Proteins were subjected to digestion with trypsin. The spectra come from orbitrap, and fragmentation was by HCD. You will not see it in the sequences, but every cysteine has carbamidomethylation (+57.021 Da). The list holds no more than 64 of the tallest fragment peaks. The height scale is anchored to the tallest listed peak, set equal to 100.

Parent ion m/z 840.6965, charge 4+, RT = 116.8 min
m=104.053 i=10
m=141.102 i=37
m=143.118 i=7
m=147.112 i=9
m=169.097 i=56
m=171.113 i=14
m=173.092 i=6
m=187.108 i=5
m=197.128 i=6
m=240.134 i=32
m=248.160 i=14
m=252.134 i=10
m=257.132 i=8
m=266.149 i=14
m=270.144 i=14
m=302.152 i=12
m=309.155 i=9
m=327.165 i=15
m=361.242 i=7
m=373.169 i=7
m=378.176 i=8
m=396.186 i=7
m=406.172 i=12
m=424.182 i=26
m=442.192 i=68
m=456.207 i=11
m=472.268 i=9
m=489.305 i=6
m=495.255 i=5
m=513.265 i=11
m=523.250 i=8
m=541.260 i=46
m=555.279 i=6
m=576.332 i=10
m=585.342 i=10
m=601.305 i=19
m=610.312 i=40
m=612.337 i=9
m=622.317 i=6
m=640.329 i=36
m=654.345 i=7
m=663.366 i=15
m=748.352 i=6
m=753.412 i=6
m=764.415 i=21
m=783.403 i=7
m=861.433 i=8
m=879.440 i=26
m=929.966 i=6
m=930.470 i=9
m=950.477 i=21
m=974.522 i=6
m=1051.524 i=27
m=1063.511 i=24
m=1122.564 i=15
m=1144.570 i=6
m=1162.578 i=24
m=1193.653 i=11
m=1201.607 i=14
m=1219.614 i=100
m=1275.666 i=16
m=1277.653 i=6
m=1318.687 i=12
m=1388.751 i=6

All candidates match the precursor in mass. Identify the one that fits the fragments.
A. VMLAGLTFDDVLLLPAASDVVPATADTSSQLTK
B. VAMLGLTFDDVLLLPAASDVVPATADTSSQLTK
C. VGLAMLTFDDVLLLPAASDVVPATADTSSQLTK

Answer: B (VAMLGLTFDDVLLLPAASDVVPATADTSSQLTK).

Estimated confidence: 99%
Peaks accounted for: 1219.614 is y12, 442.192 is int. PAASD, 169.097 is int. PA, 541.260 is int. PAASDV, 610.312 is y12^2, 141.102 is int. PA-CO, 240.134 is int. PAA, 1051.524 is y10, 879.440 is y8, 1162.578 is b11, 1063.511 is b10, 764.415 is y7, 950.477 is y9, 601.305 is y12-H2O^2, 1275.666 is b12, 327.165 is int. PAAS, 663.366 is y6, 1122.564 is y11, 171.113 is b2, 270.144 is int. PAT, 248.160 is y2, 1201.607 is y12-H2O, 302.152 is b3, 1318.687 is y13, 456.207 is int. PATAD, 104.053 is imm M, 252.134 is int. PAT-H2O, 576.332 is y5, 585.342 is b6, 147.112 is y1, 930.470 is b9-H2O, 861.433 is y8-H2O, 361.242 is y3, 373.169 is int. ASDV, 143.118 is a2, 929.966 is y19^2, 1388.751 is b13, 1144.570 is b11-H2O, 173.092 is int. AT, 489.305 is y4, 197.128 is int. VP